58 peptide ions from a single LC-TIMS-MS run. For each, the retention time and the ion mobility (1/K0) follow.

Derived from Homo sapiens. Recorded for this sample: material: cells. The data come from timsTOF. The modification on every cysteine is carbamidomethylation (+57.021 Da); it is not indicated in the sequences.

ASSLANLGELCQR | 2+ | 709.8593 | 42.8 min | 1.009
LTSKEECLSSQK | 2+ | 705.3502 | 7.7 min | 1.006
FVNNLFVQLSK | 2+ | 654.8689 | 65.5 min | 0.967
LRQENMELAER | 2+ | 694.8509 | 15.8 min | 0.993
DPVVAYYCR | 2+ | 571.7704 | 30.7 min | 0.898
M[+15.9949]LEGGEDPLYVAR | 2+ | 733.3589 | 39.9 min | 1.001
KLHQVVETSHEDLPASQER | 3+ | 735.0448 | 12.4 min | 0.950
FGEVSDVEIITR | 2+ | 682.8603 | 51.4 min | 0.980
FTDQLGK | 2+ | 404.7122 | 15.6 min | 0.778
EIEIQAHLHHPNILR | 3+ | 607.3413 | 32.3 min | 0.877
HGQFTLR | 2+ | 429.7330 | 13.7 min | 0.790
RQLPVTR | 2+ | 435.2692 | 8.1 min | 0.790
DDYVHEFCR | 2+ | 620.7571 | 27.3 min | 0.932
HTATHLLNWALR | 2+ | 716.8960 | 40.4 min | 1.072
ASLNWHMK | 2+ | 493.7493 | 24.1 min | 0.853
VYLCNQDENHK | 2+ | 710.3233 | 9.1 min | 0.989
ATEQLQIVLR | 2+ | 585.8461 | 46.0 min | 0.918
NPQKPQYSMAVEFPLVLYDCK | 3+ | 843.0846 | 74.7 min | 0.952
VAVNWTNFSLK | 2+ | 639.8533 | 62.5 min | 0.925
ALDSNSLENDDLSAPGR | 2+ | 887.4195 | 35.0 min | 1.097
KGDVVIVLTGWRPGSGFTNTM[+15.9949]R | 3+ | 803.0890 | 58.1 min | 0.967
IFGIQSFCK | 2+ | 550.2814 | 53.9 min | 0.885
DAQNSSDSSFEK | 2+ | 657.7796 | 9.1 min | 0.932
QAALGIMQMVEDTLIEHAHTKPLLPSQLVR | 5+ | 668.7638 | 85.1 min | 0.961
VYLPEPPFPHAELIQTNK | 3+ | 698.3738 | 63.4 min | 0.912
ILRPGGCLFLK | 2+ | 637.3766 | 43.4 min | 0.989
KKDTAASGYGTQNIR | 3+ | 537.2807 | 7.8 min | 0.801
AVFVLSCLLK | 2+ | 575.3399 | 78.3 min | 0.922
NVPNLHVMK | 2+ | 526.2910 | 23.3 min | 0.888
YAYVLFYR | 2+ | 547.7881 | 57.6 min | 0.912
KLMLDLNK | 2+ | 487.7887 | 29.9 min | 0.846
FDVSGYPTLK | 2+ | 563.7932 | 43.2 min | 0.888
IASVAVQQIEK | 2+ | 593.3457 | 29.1 min | 0.915
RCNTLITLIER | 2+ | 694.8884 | 48.5 min | 1.001
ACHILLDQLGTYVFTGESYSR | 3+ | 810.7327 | 74.1 min | 0.983
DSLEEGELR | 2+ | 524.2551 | 21.7 min | 0.885
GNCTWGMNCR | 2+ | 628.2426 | 20.9 min | 0.919
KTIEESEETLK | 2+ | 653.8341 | 11.7 min | 0.986
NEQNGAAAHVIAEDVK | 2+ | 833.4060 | 24.5 min | 1.072
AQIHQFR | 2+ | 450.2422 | 8.5 min | 0.820
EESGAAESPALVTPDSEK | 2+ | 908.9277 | 27.5 min | 1.101
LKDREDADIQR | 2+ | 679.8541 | 7.4 min | 0.973
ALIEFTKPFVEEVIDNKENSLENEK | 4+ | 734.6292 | 72.5 min | 0.960
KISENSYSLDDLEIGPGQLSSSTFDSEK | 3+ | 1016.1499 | 64.3 min | 1.049
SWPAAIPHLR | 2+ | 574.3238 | 45.9 min | 0.941
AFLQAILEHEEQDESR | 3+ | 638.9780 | 59.5 min | 0.875
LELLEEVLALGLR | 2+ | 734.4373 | 89.9 min | 1.029
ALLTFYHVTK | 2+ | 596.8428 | 43.3 min | 0.956
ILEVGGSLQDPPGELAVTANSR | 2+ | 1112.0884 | 58.8 min | 1.253
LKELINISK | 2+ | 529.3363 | 29.8 min | 0.858
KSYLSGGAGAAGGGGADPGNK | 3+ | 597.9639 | 11.5 min | 0.935
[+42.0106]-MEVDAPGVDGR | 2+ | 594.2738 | 42.5 min | 0.919
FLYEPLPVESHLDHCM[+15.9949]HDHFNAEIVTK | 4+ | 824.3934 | 50.1 min | 1.047
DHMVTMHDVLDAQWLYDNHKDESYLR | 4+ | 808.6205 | 61.9 min | 1.005
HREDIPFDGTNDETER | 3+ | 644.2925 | 20.5 min | 0.864
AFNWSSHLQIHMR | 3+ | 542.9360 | 45.3 min | 0.822
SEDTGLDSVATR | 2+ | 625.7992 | 20.1 min | 0.926
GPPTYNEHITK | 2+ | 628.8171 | 11.6 min | 0.922